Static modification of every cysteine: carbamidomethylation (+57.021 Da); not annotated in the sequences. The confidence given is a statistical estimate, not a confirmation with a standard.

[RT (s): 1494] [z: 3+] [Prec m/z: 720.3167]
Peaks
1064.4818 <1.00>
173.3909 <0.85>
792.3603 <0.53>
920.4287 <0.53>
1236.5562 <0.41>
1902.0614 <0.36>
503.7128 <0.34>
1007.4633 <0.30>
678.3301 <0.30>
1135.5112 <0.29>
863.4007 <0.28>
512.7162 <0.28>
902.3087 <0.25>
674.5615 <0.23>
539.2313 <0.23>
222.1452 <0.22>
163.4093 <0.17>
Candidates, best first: {"M(+15.99)AGGVMTCVTAGSGANACGSGVK": "uncertain", "MAGGVM(+15.99)TCVTAGSGANACGSGVK": "uncertain"}
Protein: Oligopeptide-binding protein AppA (appA1, A0A0D8FR19)
Interpreted peaks under the best match: 1064.4818 (y12) | 792.3603 (y8) | 920.4287 (y10) | 1236.5562 (y14) | 1007.4633 (y11) | 678.3301 (y7) | 1135.5112 (y13) | 863.4007 (y9)

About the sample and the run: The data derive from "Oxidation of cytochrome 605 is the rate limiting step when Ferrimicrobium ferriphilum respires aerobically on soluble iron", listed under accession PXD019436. The material is from Ferrimicrobium acidiphilum DSM 19497. Experimental condition: run type: fraction series; strain: DSM 19497; material: cells; fraction: basic reverse phase fraction 10. The peptides result from digestion with trypsin. Data were collected with HCD fragmentation on Orbitrap Fusion.